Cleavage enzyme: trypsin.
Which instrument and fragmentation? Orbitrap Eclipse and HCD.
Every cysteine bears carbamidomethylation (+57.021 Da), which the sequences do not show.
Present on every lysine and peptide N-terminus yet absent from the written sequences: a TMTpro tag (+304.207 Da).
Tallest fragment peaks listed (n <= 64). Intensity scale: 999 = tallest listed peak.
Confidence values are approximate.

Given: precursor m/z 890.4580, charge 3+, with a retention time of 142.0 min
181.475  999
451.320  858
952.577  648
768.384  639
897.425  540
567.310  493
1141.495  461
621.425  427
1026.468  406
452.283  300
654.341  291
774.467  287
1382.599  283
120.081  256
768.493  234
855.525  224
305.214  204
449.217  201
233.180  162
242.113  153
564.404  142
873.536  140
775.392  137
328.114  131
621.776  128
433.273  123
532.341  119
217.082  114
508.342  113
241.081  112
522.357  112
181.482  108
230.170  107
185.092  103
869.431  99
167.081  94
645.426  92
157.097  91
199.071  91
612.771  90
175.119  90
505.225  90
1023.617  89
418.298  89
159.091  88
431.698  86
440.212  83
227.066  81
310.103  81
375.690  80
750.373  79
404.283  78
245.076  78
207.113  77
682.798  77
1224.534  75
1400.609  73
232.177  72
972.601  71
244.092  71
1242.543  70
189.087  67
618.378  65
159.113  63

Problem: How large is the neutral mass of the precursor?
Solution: Neutral mass = 3 × (m/z − 1.00728) = 2668.352 Da.

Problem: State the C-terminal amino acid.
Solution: It is lysine (K).

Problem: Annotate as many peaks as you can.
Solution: 120.081 [imm F] | 157.097 [int. PS-CO] | 167.081 [int. PS-H2O] | 185.092 [int. PS] | 189.087 [int. DT-CO] | 199.071 [int. DT-H2O] | 217.082 [int. DT] | 227.066 [int. ED-H2O] | 244.092 [int. NE] | 245.076 [int. ED] | 305.214 [intact tag] | 451.320 [y_1] | 452.283 [b_1] | 564.404 [y_2] | 567.310 [b_2] | 621.425 [y_3] | 654.341 [b_3] | 750.373 [b_4-H2O] | 768.384 [b_4] | 768.493 [y_4] | 855.525 [y_5] | 869.431 [a_5] | 897.425 [b_5] | 952.577 [y_6] | 1023.617 [y_7] | 1026.468 [b_6] | 1141.495 [b_7] | 1224.534 [b_8-H2O] | 1242.543 [b_8] | 1382.599 [b_10-H2O] | 1400.609 [b_10]

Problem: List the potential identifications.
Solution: FDSNEEDTASVFAPSFGLK
How sure: 99%

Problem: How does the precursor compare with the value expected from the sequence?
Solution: We calculate m/z 890.4579, so the error is +0.2 ppm.

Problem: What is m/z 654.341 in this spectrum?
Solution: The peak at m/z 654.341 belongs to b_3, i.e. the first 3 residues (FDS), charge 1+.